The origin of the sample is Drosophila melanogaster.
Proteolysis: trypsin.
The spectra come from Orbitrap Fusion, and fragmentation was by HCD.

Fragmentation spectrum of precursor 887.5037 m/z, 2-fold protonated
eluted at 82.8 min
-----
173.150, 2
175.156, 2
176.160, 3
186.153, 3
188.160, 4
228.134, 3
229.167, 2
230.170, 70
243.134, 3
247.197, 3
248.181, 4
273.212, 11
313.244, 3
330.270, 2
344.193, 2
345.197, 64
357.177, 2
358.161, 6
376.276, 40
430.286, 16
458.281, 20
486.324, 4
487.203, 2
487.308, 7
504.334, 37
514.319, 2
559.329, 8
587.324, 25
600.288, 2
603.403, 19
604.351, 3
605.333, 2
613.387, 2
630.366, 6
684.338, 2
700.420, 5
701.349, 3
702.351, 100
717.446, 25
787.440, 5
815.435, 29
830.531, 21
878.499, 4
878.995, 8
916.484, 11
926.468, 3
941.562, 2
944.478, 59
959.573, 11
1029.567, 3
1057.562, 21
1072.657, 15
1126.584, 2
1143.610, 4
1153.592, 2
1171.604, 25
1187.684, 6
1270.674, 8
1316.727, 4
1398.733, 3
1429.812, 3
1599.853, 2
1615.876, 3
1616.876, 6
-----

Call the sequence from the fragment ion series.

Neutral precursor mass: 1772.993 Da, from m/z 887.5037 at charge 2+.

y series from the C-terminal end, starting value H2O + H+ (19.018):
y1 376.276: +357.258 = K(+229.16)
y2 504.334: +128.058 = Q
y3 603.403: +99.069 = V
y4 717.446: +114.043 = N
y5 830.531: +113.085 = L/I
y6 959.573: +129.042 = E
y7 1072.657: +113.084 = L/I
y8 1187.684: +115.027 = D
y9 1316.727: +129.043 = E
y10 1429.812: +113.085 = L/I
From the last y ion up to MH+: 344.19 = D with the terminal +229.16

b ions read from the N-terminal end; the starting point is a proton (1.007):
b1 345.197: +344.190 = D with the terminal +229.16
b2 458.281: +113.084 = L/I
b3 587.324: +129.043 = E
b4 702.351: +115.027 = D
b5 815.435: +113.084 = L/I
b6 944.478: +129.043 = E
b7 1057.562: +113.084 = L/I
b8 1171.604: +114.042 = N
b9 1270.674: +99.070 = V
b10 1398.733: +128.059 = Q
Taking water and the last b ion from MH+ leaves 357.26 = K(+229.16)

This spectrum was matched to (+229.16)-DIEDLELNVQK(+229.16), which has a computed mass of 1772.993 Da. These steps cannot tell L from I.

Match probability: 99%
Assigned peaks: 376.276 [y1], 504.334 [y2], 603.403 [y3], 717.446 [y4], 830.531 [y5], 959.573 [y6], 1072.657 [y7], 1187.684 [y8], 1316.727 [y9], 1429.812 [y10], 345.197 [b1], 458.281 [b2], 587.324 [b3], 702.351 [b4], 815.435 [b5], 944.478 [b6], 1057.562 [b7], 1171.604 [b8], 1270.674 [b9], 1398.733 [b10], 486.324 [y2-H2O], 487.308 [y2-NH3], 700.420 [y4-NH3], 941.562 [y6-H2O], 684.338 [b4-H2O], 926.468 [b6-H2O], 1153.592 [b8-H2O], 430.286 [a2], 559.329 [a3], 787.440 [a5], 916.484 [a6], 1029.567 [a7], 1143.610 [a8], 878.499 [prec-H2O^2], 878.995 [prec-NH3^2], 228.134 [int(LN)], 243.134 [int(IE)], 357.177 [int(ELN)], 358.161 [int(IED)], 487.203 [int(EDLE)], 230.170 [whole tag]